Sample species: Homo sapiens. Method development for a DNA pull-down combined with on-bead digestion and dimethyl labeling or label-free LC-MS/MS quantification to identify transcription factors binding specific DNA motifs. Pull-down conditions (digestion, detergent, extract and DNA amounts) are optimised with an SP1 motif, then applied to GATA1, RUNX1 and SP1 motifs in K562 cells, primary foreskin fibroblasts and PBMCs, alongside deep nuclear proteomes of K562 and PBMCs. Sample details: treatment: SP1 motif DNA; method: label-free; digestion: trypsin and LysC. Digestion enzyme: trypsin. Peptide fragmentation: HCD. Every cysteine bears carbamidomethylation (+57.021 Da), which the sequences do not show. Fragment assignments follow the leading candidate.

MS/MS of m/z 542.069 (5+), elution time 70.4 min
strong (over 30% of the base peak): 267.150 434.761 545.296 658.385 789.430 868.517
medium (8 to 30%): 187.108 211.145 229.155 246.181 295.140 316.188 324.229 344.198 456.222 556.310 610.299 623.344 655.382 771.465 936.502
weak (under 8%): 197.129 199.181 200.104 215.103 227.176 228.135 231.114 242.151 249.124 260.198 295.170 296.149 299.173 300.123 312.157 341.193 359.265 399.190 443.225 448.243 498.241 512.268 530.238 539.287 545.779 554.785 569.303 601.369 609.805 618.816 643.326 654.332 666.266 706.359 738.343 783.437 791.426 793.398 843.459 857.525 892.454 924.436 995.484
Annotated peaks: 267.150 [y2-17], 299.173 [int NAL], 341.193 [y3], 344.198 [a3], 443.225 [b4], 456.222 [y4], 498.241 [y9^2], 539.287 [b5-17], 545.779 [y10-18^2], 554.785 [y10^2], 556.310 [b5], 569.303 [y5], 609.805 [y11-18^2], 610.299 [y11-17^2], 618.816 [y11^2], 654.332 [y12^2], 655.382 [b6], 706.359 [y6], 783.437 [b7], 793.398 [y7], 924.436 [y8], 995.484 [y9]
Top candidate: KENALVQMADGNQAQLAMSHLN[Deamidated]GHK (secure, 99%)
Mods: deamidation on N22 | Chemical formula: C112H184N36O38S2 | Monoisotopic mass: 2705.3014 Da | Bond coverage: 14 of 24 | Protein match: Polypyrimidine tract-binding protein 1 (PTBP1, P26599) | Residues: 400-424 | Species: Homo sapiens | Residues the ladder does not order: K1-A4, M8-Q13, G23-K25